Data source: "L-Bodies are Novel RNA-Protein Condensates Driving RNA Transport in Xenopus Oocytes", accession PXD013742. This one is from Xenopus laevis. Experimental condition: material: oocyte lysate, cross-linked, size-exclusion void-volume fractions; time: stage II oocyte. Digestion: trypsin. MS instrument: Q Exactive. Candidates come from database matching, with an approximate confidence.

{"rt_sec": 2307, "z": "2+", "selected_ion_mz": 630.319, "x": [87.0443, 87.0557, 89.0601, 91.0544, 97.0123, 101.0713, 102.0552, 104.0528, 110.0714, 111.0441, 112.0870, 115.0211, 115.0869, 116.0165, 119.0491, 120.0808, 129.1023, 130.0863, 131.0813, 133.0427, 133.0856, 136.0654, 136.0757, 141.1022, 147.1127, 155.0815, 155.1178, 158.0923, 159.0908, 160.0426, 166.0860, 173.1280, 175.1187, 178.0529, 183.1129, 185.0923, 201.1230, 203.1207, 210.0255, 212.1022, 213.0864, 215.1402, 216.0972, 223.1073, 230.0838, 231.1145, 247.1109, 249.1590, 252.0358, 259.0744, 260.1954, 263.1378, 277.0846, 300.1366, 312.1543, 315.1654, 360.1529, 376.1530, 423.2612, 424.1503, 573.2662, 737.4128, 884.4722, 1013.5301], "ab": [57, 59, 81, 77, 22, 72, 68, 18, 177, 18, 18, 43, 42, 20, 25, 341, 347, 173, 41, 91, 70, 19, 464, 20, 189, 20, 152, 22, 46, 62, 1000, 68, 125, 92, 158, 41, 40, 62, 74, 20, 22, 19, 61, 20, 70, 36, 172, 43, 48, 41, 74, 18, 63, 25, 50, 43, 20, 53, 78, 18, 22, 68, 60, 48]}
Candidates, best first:
- VM[+15.9949]EFTNVYIK (0.99)
Mods: oxidation on M2; Theoretical neutral mass: 1258.6268 Da; Backbone bonds with an ion: 6 of 9; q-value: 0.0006; Precursor neutral mass: 1258.623 Da; Residues the ladder does not order: V1-M2, T5-V7
Marked peaks: 87.06: N immonium, 102.06: E immonium, 104.05: M immonium, 120.08: F immonium, 129.10: y1-H2O, 130.09: y1-NH3, 136.08: Y immonium, 147.11: y1, 183.11: b2-CH4SO, 247.11: b2, 260.20: y2, 312.15: b3-CH4SO, 315.17: internal-TNV, 376.15: b3, 423.26: y3, 424.15: internal-M[+15.9949]EF, 737.41: y6, 1013.53: y8